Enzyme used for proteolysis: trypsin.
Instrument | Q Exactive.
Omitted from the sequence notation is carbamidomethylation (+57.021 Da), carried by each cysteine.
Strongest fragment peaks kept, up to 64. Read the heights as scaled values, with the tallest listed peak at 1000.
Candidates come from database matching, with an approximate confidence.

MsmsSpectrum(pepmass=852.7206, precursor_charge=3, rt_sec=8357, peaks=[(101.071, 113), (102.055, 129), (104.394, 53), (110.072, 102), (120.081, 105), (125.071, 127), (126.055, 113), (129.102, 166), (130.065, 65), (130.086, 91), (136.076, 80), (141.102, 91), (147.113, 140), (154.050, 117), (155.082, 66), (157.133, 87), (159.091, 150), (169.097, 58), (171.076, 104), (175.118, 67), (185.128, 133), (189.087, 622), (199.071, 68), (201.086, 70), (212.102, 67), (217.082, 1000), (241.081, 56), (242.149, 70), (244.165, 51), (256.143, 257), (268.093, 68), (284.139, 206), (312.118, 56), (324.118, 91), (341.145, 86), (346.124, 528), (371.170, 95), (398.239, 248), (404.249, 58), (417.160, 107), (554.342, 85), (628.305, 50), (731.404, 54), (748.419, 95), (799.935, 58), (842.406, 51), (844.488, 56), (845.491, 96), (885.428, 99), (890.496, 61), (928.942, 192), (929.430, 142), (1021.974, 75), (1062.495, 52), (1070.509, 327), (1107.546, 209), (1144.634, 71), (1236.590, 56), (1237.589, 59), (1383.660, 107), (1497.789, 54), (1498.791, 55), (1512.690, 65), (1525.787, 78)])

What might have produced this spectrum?
SEEAPWSSGLEFEGGNMGHRPGPK (99%)

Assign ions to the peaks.
b2: 217.082
a2: 189.087
b3: 346.124
y20^2: 1070.509
internal PW-28: 256.143
y4: 398.239
y11: 1107.546
internal PW: 284.139
y18^2: 928.942
y1-18: 129.102
imm(W): 159.091
y1: 147.113
imm(E): 102.055
y13: 1383.660
b4: 417.160
imm(F): 120.081
imm(H): 110.072
y17^2: 885.428
y7: 748.419
internal PWS: 371.170
internal AP-28: 141.102
y1-17: 130.086
y5: 554.342
y19^2: 1021.974
internal EA: 201.086
b2-18: 199.071
internal PG: 155.082
y14: 1512.690
y12 iso1: 1237.589
internal AP: 169.097
y12: 1236.590
y7-17: 731.404
y2: 244.165
internal PWSSGL: 628.305

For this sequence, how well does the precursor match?
-3.9 ppm, based on a calculated m/z of 852.7239.

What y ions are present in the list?
y1, y2, y4, y5, y7, y11, y12, y13, y14, y17, y18, y19 and y20.

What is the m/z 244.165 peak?
m/z 244.165 is assigned as y2, that is, the last 2 residues (PK), charge 1+.